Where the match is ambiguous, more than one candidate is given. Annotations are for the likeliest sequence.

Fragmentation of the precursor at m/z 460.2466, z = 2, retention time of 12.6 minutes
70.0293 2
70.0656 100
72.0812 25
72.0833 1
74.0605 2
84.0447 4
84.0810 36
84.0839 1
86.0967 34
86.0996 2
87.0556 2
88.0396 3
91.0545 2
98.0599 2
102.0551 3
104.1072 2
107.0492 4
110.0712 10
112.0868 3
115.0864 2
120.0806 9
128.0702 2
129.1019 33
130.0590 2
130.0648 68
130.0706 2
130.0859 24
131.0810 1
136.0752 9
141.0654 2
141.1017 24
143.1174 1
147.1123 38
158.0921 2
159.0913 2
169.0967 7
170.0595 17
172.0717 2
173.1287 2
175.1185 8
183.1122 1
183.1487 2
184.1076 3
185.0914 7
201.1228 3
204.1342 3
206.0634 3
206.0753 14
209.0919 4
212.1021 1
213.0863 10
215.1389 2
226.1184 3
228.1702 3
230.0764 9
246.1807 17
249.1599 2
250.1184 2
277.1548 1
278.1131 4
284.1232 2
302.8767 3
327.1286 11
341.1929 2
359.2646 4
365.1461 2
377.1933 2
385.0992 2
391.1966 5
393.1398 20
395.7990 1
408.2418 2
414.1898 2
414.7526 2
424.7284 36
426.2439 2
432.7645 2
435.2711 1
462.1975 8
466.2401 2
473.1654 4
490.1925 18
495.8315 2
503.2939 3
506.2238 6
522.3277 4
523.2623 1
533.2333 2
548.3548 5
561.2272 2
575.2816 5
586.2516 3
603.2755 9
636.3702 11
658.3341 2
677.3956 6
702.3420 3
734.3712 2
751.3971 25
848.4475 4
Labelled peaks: 70.0656 [immonium P] | 72.0812 [immonium V] | 84.0810 [immonium K-NH3] | 86.0967 [immonium L/I] | 87.0556 [immonium N] | 88.0396 [immonium D] | 129.1019 [y1-H2O] | 130.0859 [y1-NH3] | 136.0752 [immonium Y] | 141.1017 [a2] | 147.1123 [y1] | 169.0967 [b2] | 185.0914 [internal-PD-CO] | 213.0863 [internal-PD] | 228.1702 [y2-H2O] | 230.0764 [internal-DN] | 246.1807 [y2] | 249.1599 [internal-YI-CO] | 250.1184 [internal-NY-CO] | 277.1548 [internal-YI] | 278.1131 [internal-NY] | 284.1232 [b3] | 327.1286 [internal-PDN] | 359.2646 [y3] | 391.1966 [internal-NYI] | 393.1398 [internal-DNY] | 424.7284 [y7^2] | 490.1925 [internal-PDNY] | 506.2238 [internal-DNYI] | 522.3277 [y4] | 533.2333 [a5] | 561.2272 [b5] | 603.2755 [internal-PDNYI] | 636.3702 [y5] | 702.3420 [internal-PDNYIV] | 734.3712 [y6-NH3] | 751.3971 [y6] | 848.4475 [y7]
What it could be:
  APDNYIVK, high, 99%
Explained intensity: 68%
Cleavages seen: 7 of 7
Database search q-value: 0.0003
Species: Mus musculus
Residues the ladder does not order: none

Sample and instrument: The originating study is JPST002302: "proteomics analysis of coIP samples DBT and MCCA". The sample was obtained from Mus musculus. Sample conditions: genotype: wild type; treatment: IgG control pull-down. Cleaved with trypsin. How were the spectra acquired? On Q Exactive, using HCD.